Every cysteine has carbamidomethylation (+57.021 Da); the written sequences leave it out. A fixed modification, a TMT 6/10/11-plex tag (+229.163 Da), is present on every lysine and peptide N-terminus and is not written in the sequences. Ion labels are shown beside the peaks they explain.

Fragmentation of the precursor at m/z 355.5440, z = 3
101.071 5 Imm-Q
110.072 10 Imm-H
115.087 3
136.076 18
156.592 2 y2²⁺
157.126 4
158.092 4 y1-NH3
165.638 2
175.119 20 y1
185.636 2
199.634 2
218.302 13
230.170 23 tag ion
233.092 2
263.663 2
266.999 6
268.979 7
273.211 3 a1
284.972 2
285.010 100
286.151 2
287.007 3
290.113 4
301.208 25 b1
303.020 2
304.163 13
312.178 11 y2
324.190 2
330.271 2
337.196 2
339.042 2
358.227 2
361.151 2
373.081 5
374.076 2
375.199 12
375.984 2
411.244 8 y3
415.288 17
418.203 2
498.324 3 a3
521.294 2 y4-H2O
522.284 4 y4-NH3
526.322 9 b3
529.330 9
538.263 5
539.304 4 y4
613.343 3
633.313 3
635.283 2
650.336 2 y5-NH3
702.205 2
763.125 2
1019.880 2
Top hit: APQQVHR [99%]
PTMs: only the fixed ones
Formula: C43[13C]4H78N15[15N]O12
Monoisotopic mass: 1063.6090 Da
Mass error: +1.1 ppm
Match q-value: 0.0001
Neutral mass: 1063.610 Da
Order taken from the database: P2-Q3

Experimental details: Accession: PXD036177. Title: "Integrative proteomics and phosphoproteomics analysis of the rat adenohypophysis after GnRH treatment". The sample was taken from Rattus norvegicus. Recorded for this sample: material: adenohypophysis; multiplexed conditions: negative control and GnRH (gonadorelin) treated. The digesting enzyme was trypsin. How were the spectra acquired? On Q Exactive HF, using HCD.